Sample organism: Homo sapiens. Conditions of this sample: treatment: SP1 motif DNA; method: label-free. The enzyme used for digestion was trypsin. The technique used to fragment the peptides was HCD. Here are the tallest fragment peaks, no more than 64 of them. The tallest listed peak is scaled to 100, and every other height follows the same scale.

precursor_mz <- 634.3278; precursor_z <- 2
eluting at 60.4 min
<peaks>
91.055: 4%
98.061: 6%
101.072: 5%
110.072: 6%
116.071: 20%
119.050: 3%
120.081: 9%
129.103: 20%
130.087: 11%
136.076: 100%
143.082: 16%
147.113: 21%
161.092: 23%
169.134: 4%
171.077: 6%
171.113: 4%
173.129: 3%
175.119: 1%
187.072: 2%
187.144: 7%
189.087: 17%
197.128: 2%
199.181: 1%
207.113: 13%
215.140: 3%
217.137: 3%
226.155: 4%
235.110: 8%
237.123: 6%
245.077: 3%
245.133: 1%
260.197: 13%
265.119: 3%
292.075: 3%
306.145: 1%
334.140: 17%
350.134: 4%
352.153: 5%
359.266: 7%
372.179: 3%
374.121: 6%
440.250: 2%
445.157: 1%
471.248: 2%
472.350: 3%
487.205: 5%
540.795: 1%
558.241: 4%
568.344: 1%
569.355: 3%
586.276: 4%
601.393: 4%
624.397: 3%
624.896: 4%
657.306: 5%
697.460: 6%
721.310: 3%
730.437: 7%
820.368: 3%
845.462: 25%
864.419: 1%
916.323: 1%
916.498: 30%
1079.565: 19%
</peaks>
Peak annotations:
147.113  y1 +K
260.197  y2 +I
359.266  y3 +V
472.350  y4 +L
601.393  y5 +E
730.437  y6 +E
845.462  y7 +D
916.498  y8 +A
1079.565  y9 +Y
189.087  b2 +ST
352.153  b3 +Y
129.103  y1-H2O
130.087  y1-NH3
171.077  b2-H2O
334.140  b3-H2O
161.092  a2
187.072  int(AD)
207.113  int(YA-CO)
235.110  int(YA)
237.123  int(TY-CO)
245.077  int(DE)
265.119  int(TY)
350.134  int(YAD)
372.179  int(EEL)
374.121  int(DEE)
445.157  int(ADEE)
471.248  int(EELV)
487.205  int(DEEL)
136.076  immonium Y
Candidate peptides:
  STYADEELVIK (confident, 99%)
PTMs: none
Precursor mass error: +5.3 ppm
Intensity explained: 72%
Backbone bonds with an ion: 9 of 10
Species: Homo sapiens
Precursor neutral mass: 1266.641 Da